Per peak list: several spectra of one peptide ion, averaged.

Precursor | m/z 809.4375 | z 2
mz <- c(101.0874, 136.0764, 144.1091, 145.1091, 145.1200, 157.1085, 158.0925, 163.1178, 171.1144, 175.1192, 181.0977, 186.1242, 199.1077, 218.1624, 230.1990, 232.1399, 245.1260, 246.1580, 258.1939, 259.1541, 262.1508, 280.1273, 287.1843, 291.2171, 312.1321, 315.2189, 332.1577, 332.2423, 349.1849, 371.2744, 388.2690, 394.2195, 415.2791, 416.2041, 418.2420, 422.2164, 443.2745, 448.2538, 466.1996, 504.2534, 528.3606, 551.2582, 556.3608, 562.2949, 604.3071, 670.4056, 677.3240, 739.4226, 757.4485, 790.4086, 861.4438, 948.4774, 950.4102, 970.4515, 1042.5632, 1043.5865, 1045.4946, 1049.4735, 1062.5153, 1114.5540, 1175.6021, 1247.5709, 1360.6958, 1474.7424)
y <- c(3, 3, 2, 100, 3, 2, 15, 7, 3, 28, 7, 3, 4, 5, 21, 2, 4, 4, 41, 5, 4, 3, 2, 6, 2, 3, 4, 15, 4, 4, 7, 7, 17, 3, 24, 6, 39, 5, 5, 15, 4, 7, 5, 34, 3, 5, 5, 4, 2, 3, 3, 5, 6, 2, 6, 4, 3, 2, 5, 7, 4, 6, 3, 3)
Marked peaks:
mz,ion
175.12,y1 +R
262.15,y2 +S
349.18,y3 +S
448.25,y4 +V
562.29,y5 +N
677.32,y6 +D
790.41,y7 +I
861.44,y8 +A
948.48,y9 +S
1062.52,y10 +N
1175.60,y11 +L
1360.70,y13 +GQ
258.19,b1 +[+144.1021]-I
315.22,b2 +G
443.27,b3 +Q
556.36,b4 +L
670.41,b5 +N
157.11,y1-H2O
158.09,y1-NH3
245.13,y2-NH3
332.16,y3-NH3
422.22,y8-H2O^2
1045.49,y10-NH3
739.42,b6-H2O
230.20,a1
415.28,a3
528.36,a4
145.11,whole tag
Sequences that fit:
  [+144.1021]-IGQLNSAIDNVSSR (near certain, 99%)
Mods: an iTRAQ 4-plex tag on the N-terminus | Chemical formula: C64[13C]3H116N21[15N]O24 | Theoretical neutral mass: 1616.8604 Da | Intensity explained: 66% | Bond coverage: 13 of 13

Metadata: Species of origin: Arabidopsis thaliana. Fragmentation used: HCD.